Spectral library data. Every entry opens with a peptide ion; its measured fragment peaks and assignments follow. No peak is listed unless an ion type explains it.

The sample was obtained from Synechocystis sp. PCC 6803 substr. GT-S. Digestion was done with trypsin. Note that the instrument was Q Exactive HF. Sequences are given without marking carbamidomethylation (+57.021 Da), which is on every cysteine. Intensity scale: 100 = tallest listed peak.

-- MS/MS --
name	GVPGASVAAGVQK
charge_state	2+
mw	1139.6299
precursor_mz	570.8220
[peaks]
peak 127.086 1 (PG-CO internal)
peak 129.102 12 (a2+)
peak 130.086 1 (y1-NH3+)
peak 147.113 4 (y1+)
peak 155.081 11 (PG internal)
peak 157.097 4 (b2+)
peak 226.118 11 (PGA internal)
peak 257.161 2 (y2-H2O+)
peak 258.143 2 (y2-NH3+)
peak 275.171 3 (y2+)
peak 313.151 5 (PGAS internal)
peak 354.213 1 (a5+)
peak 382.207 2 (b5+)
peak 412.218 4 (PGASV internal)
peak 431.261 5 (y4+)
peak 483.252 2 (PGASVA internal)
peak 483.771 6 (y11-H2O++)
peak 492.777 100 (y11++)
peak 502.298 7 (y5+)
peak 573.335 15 (y6+)
peak 672.403 6 (y7+)
peak 710.389 2 (b9+)
peak 759.435 11 (y8+)
peak 830.471 7 (y9+)
peak 887.494 13 (y10+)
peak 984.547 7 (y11+)
Probability correct: 0.99